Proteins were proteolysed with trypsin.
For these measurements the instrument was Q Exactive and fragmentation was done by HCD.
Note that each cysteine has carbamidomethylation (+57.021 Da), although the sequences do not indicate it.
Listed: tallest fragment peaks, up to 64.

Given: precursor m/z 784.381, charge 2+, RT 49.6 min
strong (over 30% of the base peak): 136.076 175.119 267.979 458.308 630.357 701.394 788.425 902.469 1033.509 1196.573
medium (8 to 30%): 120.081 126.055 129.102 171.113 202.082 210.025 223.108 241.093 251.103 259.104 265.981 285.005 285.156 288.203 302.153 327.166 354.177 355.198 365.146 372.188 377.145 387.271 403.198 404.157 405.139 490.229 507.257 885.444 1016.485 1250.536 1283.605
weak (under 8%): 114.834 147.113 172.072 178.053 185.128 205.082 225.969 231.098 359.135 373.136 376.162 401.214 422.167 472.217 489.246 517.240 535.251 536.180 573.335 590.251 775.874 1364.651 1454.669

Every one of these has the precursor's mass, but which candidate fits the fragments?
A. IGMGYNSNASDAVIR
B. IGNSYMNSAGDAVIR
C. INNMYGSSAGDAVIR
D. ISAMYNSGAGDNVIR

Option B.

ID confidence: 99%
Matched peaks: 1033.509 (y10) | 902.469 (y9) | 788.425 (y8) | 458.308 (y4) | 630.357 (y6) | 701.394 (y7) | 1196.573 (y11) | 175.119 (y1) | 136.076 (Imm-Y) | 285.156 (b3) | 1283.605 (y12) | 288.203 (y2) | 171.113 (b2) | 372.188 (b4) | 202.082 (NS internal) | 259.104 (GNS internal) | 885.444 (y9-NH3) | 404.157 (MNSA internal) | 354.177 (b4-H2O) | 251.103 (SY internal) | 365.146 (NSY internal) | 387.271 (y3) | 241.093 (GNS-H2O internal) | 1016.485 (y10-NH3) | 507.257 (a5) | 223.108 (SY-CO internal) | 573.335 (y5) | 422.167 (GNSY internal) | 517.240 (b5-H2O) | 535.251 (b5) | 1454.669 (y14) | 172.072 (GN internal) | 775.874 (precursor-NH3(2+))